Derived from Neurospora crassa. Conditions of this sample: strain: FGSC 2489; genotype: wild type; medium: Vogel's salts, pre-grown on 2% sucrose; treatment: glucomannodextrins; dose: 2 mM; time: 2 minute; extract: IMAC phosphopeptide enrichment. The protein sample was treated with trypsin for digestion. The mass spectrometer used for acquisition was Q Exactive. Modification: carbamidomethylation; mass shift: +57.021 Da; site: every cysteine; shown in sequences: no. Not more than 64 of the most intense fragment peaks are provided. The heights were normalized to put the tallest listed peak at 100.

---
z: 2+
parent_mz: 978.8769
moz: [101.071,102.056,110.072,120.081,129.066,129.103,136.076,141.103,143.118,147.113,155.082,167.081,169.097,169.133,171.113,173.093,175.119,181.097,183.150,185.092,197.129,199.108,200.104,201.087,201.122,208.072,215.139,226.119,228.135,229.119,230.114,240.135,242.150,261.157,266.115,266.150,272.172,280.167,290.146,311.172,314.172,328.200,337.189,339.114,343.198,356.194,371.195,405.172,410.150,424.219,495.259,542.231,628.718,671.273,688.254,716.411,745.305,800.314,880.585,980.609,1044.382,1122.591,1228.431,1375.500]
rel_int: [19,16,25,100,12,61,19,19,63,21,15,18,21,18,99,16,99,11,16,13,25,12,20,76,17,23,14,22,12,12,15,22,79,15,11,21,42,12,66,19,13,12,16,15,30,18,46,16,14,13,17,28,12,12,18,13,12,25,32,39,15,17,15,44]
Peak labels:
y1	175.12
y2	290.15
y3	405.17
y4	542.23
y5	671.27
y6	800.31
y8	1044.38
b2	171.11
b3	242.15
b4	371.20
y10-H3PO4	1228.43
y11-H3PO4	1375.50
y11-H3PO4^2+	688.25
a2	143.12
a4	343.20
int. AE-CO	173.09
int. AE	201.09
int. LAE	314.17
immonium E	102.06
immonium H	110.07
immonium F	120.08
Putative IDs:
1. GLAEIFS(ph)DEDEEHDDR (near certain, 99%)
Elemental formula: C77H114N21O37P; Calculated monoisotopic mass: 1955.7422 Da; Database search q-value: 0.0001; Taxon: Neurospora crassa